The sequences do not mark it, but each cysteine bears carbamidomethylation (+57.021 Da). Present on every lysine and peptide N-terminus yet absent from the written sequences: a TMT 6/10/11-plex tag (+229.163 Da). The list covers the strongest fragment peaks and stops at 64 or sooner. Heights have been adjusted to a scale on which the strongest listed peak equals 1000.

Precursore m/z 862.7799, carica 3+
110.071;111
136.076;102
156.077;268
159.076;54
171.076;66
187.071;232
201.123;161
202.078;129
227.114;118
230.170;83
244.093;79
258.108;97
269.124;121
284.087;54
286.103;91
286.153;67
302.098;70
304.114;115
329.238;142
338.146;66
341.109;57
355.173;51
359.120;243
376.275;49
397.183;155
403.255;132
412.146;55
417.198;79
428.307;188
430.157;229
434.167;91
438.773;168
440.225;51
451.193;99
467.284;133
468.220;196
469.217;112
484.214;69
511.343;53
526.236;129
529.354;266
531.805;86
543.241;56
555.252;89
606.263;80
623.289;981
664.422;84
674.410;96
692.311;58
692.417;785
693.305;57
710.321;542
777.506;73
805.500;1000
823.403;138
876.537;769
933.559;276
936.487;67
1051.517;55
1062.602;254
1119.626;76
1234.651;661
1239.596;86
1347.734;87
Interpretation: VVTYIAGEGDISTDLLSPGNQAH, confident
Mods: only the fixed ones
Molecular formula: C110[13C]4H181N28[15N]O39
Mass error: +0.1 ppm
Matched intensity: 85%
Cleavages seen: 21 of 22
Peptide ends: one end was not made by the enzyme
Explained peaks: y1 (156.08), y2 (227.11), y3 (355.17), y4 (469.22), y5 (526.24), y6 (623.29), y7 (710.32), y8 (823.40), y9 (936.49), y10 (1051.52), y12 (1239.60), b1 (329.24), b2 (428.31), b3 (529.35), b4 (692.42), b5 (805.50), b6 (876.54), b7 (933.56), b8 (1062.60), b9 (1119.63), b10 (1234.65), b11 (1347.73), y3-NH3 (338.15), y6-NH3 (606.26), y7-H2O (692.31), b3-H2O (511.34), b4-H2O (674.41), a4 (664.42), a5 (777.51), int. GE-CO (159.08), int. GE (187.07), int. VT (201.12), int. GEG (244.09), int. AGE (258.11), int. PGN (269.12), int. EGD-H2O (284.09), int. STD-H2O (286.10), int. EGD (302.10), int. STD (304.11), int. GEGD (359.12), int. PGNQ (397.18), int. DIST (417.20), int. PGNQA (468.22), imm. H (110.07), imm. Y (136.08), cleaved tag (230.17)

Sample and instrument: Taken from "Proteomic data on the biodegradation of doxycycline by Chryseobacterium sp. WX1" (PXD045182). Sample source (organism): Chryseobacterium sp. P567. Sample conditions: strain: WX1; material: cells; time: 24 h; medium: doxycycline degradation medium. Proteins were digested with trypsin. Tandem mass spectra were obtained on Orbitrap Exploris 480 by means of HCD fragmentation.